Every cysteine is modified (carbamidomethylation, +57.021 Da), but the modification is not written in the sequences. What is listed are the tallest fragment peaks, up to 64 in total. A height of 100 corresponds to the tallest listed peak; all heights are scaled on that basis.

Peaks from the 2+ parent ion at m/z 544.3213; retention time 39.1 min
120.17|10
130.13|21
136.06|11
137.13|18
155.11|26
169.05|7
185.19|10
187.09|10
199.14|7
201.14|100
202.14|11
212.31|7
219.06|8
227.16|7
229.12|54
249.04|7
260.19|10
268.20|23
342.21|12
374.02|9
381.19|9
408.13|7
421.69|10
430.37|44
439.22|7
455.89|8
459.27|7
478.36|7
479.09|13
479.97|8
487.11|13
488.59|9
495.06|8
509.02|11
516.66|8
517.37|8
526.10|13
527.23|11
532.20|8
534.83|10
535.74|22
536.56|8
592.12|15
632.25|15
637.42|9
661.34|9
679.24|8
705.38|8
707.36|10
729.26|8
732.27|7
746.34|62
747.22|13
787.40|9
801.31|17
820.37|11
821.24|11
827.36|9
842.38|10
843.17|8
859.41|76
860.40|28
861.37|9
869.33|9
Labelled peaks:
ion	m/z
y1 +K[Label:13C(6)15N(2)]	155.11
y2 +L	268.20
y3 +I	381.19
y5 +NH	632.25
y6 +N	746.34
y7 +L	859.41
y7^2	430.37
b2 +DL	229.12
b3 +L	342.21
b6 +NNH	707.36
b7 +I	820.37
y1-18	137.13
b4-17	439.22
a2	201.14
y6 13C	747.22
y7 13C	860.40
Assignment: DLLNNHILK[Label:13C(6)15N(2)], near certain
Mods: a heavy SILAC label on K9
Formula: C42[13C]6H82N12[15N]2O14
Precursor error: +0.3 ppm
Bonds covered: 6 of 8
Observed mass: 1086.628 Da
Order not fixed by the main ion series: D1-L2, N5-H6

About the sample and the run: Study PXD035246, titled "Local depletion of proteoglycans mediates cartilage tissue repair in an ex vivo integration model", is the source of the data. Organism of origin: Sus scrofa domesticus. Digested with trypsin. The spectra come from Orbitrap Fusion Lumos, and fragmentation was by HCD. MS2 resolution: low (0.5 m/z tolerance).